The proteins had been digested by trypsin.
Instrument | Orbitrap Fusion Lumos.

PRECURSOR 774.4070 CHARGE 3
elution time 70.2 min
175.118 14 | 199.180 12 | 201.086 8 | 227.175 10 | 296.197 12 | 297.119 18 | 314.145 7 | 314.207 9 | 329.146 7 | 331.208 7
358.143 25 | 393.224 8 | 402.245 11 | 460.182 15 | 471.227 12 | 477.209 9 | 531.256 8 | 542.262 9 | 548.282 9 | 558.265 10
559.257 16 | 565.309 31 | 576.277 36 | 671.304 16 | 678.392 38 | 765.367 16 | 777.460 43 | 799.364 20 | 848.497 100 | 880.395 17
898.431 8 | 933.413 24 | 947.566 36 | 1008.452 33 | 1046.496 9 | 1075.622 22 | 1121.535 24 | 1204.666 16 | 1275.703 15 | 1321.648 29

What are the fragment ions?
y1 175.118, y3 331.208, y4 402.245, y5 565.309, y6 678.392, y7 777.460, y8 848.497, y9 947.566, y10 1075.622, y11 1204.666, y12 1275.703, b3 314.145, b4 477.209, b5 576.277, b8 933.413, b9 1046.496, y5-NH3 548.282, b3-NH3 297.119, b4-NH3 460.182, b5-H2O 558.265, internal AE 201.086, internal AEQ 329.146, internal PME 358.143, internal PMEI 471.227, internal PMEIA 542.262, internal PMEIAE 671.304

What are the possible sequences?
QGQYVPMEIAEQVAVIYAGVR (0.99)
Probable second peptide in the scan: ILSLIQDWADAFR/2 at m/z 774.42, with b2 227.175, b3 314.207, y3 393.224, y6 765.367, y7 880.395, y8 1008.452, y9 1121.535, y11 1321.648